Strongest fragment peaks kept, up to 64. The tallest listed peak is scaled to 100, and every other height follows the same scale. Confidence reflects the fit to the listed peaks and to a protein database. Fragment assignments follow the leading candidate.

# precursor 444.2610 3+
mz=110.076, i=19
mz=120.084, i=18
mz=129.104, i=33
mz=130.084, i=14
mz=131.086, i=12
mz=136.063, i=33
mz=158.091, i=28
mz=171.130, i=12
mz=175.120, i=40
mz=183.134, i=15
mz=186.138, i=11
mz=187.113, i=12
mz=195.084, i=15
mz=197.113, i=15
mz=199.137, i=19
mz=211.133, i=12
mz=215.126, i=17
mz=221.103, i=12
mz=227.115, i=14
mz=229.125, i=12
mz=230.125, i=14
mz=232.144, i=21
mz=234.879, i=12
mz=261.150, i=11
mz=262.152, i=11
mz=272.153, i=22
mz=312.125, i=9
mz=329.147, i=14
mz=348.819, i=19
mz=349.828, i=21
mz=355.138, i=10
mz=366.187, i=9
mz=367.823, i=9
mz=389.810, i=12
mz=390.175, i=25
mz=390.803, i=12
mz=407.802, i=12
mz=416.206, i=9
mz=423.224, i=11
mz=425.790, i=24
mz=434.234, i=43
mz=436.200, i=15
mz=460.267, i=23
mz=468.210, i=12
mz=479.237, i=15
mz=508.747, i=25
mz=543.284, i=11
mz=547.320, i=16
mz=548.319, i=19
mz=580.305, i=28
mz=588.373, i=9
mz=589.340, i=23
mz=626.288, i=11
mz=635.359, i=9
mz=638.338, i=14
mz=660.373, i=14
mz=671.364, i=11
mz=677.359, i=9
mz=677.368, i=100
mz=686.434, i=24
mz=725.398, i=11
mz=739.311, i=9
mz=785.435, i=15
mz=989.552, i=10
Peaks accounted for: y1 (175.12); y2 (262.15); y4 (434.23); y5 (547.32); b6 (671.36); y1-NH3 (158.09)
Peptide call: ITKAQELIATSR
Confidence: good
Error: -0.3 ppm; Cleavages seen: 5 of 11; Protein's organism: Corynebacterium glutamicum

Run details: The sample material stems from Corynebacterium glutamicum ATCC 13032. Sample conditions: strain: ATCC 13032; genotype: wild type; material: cells; medium: glucose minimal medium; time: late exponential phase; treatment: regular iron; dose: 36 µM iron. The proteins underwent trypsin digestion. The instrument used was TripleTOF 6600.